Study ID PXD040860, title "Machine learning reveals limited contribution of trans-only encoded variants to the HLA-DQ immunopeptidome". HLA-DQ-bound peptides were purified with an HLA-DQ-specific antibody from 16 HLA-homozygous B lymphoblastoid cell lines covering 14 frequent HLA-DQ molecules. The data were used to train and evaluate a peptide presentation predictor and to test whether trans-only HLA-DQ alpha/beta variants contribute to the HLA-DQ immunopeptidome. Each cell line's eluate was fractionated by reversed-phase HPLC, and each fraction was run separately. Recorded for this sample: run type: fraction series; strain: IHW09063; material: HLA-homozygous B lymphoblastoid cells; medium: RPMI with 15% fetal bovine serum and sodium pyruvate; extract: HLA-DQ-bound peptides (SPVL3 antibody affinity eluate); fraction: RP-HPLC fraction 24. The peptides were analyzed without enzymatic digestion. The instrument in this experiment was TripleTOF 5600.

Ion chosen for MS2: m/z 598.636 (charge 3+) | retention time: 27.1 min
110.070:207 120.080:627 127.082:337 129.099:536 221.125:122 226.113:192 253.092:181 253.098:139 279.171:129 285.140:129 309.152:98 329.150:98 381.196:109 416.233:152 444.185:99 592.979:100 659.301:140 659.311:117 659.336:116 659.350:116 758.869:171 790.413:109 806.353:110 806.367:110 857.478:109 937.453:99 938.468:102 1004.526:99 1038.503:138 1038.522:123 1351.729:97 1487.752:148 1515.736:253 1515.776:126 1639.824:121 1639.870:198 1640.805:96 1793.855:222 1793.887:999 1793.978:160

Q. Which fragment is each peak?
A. 110.070 -> Imm-H, 120.080 -> Imm-F, 127.082 -> a2, 279.171 -> y2, 329.150 -> b4, 381.196 -> internal KDH, 416.233 -> y3, 444.185 -> b5, 592.979 -> precursor-NH3 3+, 659.350 -> y5, 790.413 -> y6, 937.453 -> y7, 938.468 -> y7 isotope, 1004.526 -> b10, 1038.503 -> y8, 1487.752 -> a14, 1515.736 -> b14, 1639.824 -> y14, 1640.805 -> y14 isotope, 1793.887 -> precursor

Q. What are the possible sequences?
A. GPSSDKALTFMKDHFL
Probability correct: 99%
Close rivals: none close

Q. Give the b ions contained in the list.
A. b4, b5, b10 and b14.

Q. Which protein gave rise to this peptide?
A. Semaphorin-4A (SEMA4A, Q9H3S1), residues 382 to 397.

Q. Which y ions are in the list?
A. y2, y3, y5, y6, y7, y8 and y14.

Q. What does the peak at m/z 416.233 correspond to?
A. The peak at m/z 416.233 is assigned to y3, which represents the last 3 residues (HFL), charge 1+.